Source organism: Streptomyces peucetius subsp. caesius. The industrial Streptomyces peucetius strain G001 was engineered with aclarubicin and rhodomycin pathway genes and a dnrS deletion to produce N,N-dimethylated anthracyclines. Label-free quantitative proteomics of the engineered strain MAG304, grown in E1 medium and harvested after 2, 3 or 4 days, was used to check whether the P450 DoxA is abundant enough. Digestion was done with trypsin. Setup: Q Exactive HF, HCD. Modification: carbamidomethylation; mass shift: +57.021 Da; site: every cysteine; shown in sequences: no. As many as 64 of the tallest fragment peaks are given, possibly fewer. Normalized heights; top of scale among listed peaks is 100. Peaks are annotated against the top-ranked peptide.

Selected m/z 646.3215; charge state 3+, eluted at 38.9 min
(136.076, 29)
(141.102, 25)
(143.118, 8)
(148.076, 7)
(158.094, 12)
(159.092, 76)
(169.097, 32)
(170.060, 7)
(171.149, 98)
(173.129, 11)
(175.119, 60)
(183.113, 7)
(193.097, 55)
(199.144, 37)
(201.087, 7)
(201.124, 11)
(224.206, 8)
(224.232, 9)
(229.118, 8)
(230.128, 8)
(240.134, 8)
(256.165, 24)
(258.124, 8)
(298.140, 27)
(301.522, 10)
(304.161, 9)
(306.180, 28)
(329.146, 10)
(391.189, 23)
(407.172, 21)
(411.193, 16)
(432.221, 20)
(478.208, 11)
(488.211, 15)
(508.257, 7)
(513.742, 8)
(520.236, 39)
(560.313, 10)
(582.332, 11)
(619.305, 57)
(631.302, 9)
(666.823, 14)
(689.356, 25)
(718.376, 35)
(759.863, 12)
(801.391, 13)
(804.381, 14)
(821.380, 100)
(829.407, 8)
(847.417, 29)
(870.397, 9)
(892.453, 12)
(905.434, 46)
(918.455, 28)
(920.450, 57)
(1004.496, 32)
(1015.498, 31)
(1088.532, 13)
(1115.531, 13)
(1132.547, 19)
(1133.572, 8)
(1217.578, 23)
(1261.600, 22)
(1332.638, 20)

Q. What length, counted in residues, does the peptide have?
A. A total of 17 residues.

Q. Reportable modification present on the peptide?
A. No, nothing to report.

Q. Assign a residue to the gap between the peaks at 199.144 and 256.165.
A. Subtraction gives 57.021, which matches the residue mass of glycine (G) (57.021).

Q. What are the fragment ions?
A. 175.119 = y1+ +R, 304.161 = y2+ +E, 432.221 = y4+ +GA, 560.313 = y5+ +K, 689.356 = y6+ +E, 804.381 = y7+ +D, 905.434 = y8+ +T, 1004.496 = y9+ +V, 1132.547 = y10+ +Q, 1261.600 = y11+ +E, 631.302 = y11++, 1332.638 = y12+ +A, 666.823 = y12++, 759.863 = y13++ +W, 199.144 = b2+ +VV, 256.165 = b3+ +G, 1133.572 = b10+, 158.094 = y1-NH3+, 1015.498 = b9-NH3+, 171.149 = a2+, 173.129 = internal VT-CO, 183.113 = internal VT-H2O, 201.087 = internal AE, 201.124 = internal VT, 230.128 = internal WA-CO, 258.124 = internal WA, 329.146 = internal AEQ, 407.172 = internal GYW, 478.208 = internal GYWA, 136.076 = immonium Y, 159.092 = immonium W

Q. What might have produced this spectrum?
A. VVGYWAEQVTDEKGAER
Assignment confidence: 99%

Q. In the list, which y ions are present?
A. y1, y2, y4, y5, y6, y7, y8, y9, y10, y11, y12 and y13.

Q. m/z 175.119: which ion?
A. m/z: 175.119 | Ion: y1+ | Description: the last residue (R), charge 1+

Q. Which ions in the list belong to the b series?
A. b2, b3 and b10.

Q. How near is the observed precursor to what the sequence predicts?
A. +5.2 ppm, based on a calculated m/z of 646.3182.